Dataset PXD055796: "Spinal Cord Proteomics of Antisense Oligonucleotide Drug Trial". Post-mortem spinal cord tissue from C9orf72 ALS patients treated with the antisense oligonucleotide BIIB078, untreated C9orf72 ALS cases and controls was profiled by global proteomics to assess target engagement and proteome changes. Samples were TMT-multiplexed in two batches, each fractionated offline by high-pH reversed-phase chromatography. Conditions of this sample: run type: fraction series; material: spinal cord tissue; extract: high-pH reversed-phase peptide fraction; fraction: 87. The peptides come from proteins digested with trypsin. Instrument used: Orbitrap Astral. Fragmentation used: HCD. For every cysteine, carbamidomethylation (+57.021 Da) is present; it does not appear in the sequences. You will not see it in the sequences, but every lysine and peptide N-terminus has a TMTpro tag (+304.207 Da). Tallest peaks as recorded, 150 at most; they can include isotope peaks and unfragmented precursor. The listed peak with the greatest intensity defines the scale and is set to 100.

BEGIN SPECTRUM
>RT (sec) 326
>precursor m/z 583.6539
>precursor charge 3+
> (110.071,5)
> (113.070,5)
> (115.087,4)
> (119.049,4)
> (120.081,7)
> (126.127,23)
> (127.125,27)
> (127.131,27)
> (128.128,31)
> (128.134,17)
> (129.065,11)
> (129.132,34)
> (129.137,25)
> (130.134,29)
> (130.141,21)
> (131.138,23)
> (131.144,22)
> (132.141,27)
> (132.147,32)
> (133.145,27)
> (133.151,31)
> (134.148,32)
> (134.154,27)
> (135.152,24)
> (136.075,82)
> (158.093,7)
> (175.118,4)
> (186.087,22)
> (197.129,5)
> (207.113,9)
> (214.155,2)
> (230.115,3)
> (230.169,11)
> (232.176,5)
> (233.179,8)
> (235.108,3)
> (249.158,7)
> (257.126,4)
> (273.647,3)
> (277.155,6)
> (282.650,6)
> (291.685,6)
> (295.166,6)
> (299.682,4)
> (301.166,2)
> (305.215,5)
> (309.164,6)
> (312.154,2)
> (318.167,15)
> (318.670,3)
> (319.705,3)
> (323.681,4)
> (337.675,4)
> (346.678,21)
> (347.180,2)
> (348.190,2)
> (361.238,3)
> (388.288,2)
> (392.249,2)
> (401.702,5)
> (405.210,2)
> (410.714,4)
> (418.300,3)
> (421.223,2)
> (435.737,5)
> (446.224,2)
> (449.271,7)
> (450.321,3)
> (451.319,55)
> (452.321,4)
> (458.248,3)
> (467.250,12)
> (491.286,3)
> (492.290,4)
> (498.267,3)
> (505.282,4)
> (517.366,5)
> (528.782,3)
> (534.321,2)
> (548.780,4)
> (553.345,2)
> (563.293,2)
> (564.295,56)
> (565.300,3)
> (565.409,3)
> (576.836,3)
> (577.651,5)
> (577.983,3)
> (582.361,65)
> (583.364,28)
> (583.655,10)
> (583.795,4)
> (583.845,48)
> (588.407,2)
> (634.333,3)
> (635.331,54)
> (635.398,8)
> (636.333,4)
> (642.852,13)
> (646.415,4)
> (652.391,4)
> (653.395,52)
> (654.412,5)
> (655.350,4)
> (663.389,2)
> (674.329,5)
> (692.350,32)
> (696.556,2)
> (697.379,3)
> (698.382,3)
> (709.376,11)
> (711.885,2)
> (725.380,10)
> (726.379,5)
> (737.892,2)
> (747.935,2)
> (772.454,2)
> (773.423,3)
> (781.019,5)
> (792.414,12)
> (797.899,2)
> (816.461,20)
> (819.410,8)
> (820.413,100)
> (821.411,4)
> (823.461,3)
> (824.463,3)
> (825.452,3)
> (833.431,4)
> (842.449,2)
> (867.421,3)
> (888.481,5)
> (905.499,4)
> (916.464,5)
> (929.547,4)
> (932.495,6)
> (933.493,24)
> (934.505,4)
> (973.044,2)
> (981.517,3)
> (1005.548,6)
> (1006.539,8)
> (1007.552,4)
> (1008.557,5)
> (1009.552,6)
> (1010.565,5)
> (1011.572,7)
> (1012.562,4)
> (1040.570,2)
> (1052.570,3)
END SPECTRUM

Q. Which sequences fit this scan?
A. GSDAGQLYAMK
Assignment confidence: 0.99

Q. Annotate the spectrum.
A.
* 451.32 = y1 +K
* 291.69 = y2(2+) +M
* 653.40 = y3 +A
* 816.46 = y4 +Y
* 929.55 = y5 +L
* 449.27 = b2 +GS
* 564.30 = b3 +D
* 635.33 = b4 +A
* 692.35 = b5 +G
* 820.41 = b6 +Q
* 933.49 = b7 +L
* 1040.57 = y6-NH3
* 916.46 = b7-NH3
* 792.41 = a6
* 905.50 = a7
* 577.65 = precursor-H2O(3+)
* 583.66 = precursor(3+)
* 129.07 = internal AG
* 158.09 = internal GQ-CO
* 186.09 = internal GQ
* 207.11 = internal YA-CO
* 235.11 = internal YA
* 249.16 = internal LY-CO
* 257.13 = internal AGQ
* 277.16 = internal LY
* 348.19 = internal LYA
* 405.21 = internal QLY
* 136.08 = immonium Y
* 305.22 = whole tag
* 126.13 = tag reporter
* 127.13 = tag reporter
* 127.13 = tag reporter
* 128.13 = tag reporter
* 128.13 = tag reporter
* 129.13 = tag reporter
* 129.14 = tag reporter
* 130.13 = tag reporter
* 130.14 = tag reporter
* 131.14 = tag reporter
* 131.14 = tag reporter
* 132.14 = tag reporter
* 132.15 = tag reporter
* 133.15 = tag reporter
* 133.15 = tag reporter
* 134.15 = tag reporter
* 134.15 = tag reporter
* 135.15 = tag reporter
* 452.32 = y1 isotope
* 565.30 = b3 isotope
* 577.98 = precursor-H2O(3+) isotope
* 636.33 = b4 isotope
* 821.41 = b6 isotope
* 934.51 = b7 isotope

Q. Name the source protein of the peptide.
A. Ribosomal protein S6 kinase alpha-2 (RPS6KA2, Q15349), residues 81 to 91.

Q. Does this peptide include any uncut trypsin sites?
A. None were missed.